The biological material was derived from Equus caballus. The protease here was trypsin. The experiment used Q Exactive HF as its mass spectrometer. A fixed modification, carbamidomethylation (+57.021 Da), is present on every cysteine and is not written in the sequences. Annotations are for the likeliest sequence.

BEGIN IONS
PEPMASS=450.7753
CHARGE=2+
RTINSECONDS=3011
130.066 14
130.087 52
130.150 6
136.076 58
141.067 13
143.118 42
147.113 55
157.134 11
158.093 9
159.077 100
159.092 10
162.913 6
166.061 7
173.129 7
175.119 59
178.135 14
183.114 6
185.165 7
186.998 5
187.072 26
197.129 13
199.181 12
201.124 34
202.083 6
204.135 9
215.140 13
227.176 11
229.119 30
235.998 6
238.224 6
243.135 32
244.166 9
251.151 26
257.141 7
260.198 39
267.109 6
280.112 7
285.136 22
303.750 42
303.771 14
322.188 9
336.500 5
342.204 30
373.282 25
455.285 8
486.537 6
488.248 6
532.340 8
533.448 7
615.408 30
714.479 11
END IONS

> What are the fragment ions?
130.087 (y1-NH3); 147.113 (y1); 159.077 (a2); 187.072 (b2); 260.198 (y2); 342.204 (int VEI); 373.282 (y3); 455.285 (int VEIL); 615.408 (y5); 714.479 (y6)

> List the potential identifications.
DAVEILIK, 98%

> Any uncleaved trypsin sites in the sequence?
Count: 0.

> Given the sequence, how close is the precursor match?
From the calculated m/z, 450.7737, an error of +3.6 ppm follows.